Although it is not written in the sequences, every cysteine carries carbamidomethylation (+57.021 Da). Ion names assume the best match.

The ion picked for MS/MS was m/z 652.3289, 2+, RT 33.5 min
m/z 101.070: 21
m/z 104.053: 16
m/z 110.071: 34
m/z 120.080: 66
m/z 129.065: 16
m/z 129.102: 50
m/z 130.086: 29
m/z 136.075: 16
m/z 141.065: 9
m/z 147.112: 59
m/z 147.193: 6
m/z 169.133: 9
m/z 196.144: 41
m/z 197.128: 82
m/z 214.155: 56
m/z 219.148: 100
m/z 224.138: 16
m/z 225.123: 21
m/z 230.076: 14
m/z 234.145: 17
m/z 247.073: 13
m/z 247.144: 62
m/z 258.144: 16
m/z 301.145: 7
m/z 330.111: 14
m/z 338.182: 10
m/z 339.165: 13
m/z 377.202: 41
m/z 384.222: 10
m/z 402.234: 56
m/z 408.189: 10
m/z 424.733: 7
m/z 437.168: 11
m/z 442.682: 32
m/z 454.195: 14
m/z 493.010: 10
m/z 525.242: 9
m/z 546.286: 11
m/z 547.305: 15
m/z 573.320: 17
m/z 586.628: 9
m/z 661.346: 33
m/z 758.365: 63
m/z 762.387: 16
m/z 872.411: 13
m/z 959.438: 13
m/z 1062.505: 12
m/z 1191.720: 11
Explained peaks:
101.070	a1
129.102	y1-H2O
130.086	y1-NH3
147.112	y1
214.155	a2
224.138	b2-H2O
225.123	b2-NH3
258.144	y2-H2O
338.182	b3-H2O
339.165	b3-NH3
377.202	y3
454.195	b4-NH3
547.305	y5
661.346	y6
762.387	y7
1062.505	y10
Candidate peptides:
* QLNDATNGLTEK (prob. 0.99)
Chemical formula: C53H90N16O22
Monoisotopic mass: 1302.6416 Da
Intensity explained: 34%
Bond coverage: 6 of 11
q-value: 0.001
Protein match: Methyl-accepting transducer domain-containing protein (HMPREF9195_01904, A0AA87TEG9)

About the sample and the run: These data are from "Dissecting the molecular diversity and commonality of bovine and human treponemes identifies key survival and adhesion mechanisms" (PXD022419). Sample details: material: cell pellet. Enzyme used for proteolysis: trypsin. Instrument for these spectra: Q Exactive.